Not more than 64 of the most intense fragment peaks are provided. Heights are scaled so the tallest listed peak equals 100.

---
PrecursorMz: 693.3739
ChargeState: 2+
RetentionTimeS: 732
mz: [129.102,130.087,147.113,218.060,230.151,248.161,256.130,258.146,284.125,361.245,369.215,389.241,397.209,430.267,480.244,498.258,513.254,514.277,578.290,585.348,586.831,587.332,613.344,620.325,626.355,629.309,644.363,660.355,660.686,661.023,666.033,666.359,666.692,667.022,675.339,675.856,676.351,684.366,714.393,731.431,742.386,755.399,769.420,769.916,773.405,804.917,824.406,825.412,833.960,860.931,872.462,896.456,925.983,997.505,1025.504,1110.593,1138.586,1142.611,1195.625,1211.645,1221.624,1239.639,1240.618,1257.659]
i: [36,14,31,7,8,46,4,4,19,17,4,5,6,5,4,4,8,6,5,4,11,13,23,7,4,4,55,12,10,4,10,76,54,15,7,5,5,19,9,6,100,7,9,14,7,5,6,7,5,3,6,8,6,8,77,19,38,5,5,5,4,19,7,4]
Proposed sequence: SRGNVVEPGEITK
ID confidence: confident
Modified residues: none
Error: +1.6 ppm
Bonds covered: 8 of 12
Taxon: Methanococcus maripaludis
Order not shown by the fragments: S1-R2, G3-V5, P8-G9
Annotation: y1 at 147.113 | y2 at 248.161 | y3 at 361.245 | y6 at 644.363 | y7 at 773.405 | y11 at 1142.611 | b5 at 514.277 | b6 at 613.344 | b7 at 742.386 | b9 at 896.456 | b10 at 1025.504 | b10^2 at 513.254 | b11 at 1138.586 | b12 at 1239.639 | b12^2 at 620.325 | y1-H2O at 129.102 | y1-NH3 at 130.087 | y2-H2O at 230.151 | y6-H2O at 626.355 | y7-H2O at 755.399 | b12-H2O at 1221.624 | a6 at 585.348 | a7 at 714.393 | a10 at 997.505 | a11 at 1110.593 | a12 at 1211.645 | p-H2O^2 at 684.366 | internal EPG at 284.125 | internal PGEI at 397.209 | internal PGEIT at 498.258

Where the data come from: Species listed for the study: Nitratidesulfovibrio vulgaris str. Hildenborough and Methanococcus maripaludis S2. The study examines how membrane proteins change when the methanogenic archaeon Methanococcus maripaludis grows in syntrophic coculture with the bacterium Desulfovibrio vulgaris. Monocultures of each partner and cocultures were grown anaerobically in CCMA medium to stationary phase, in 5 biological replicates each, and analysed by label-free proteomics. Experimental condition: treatment: monoculture; material: whole cells; medium: CCMA medium, anaerobic, 37 °C; time: stationary phase. Proteolysis was carried out with trypsin. Fragmentation: HCD; instrument: Orbitrap Exploris 480.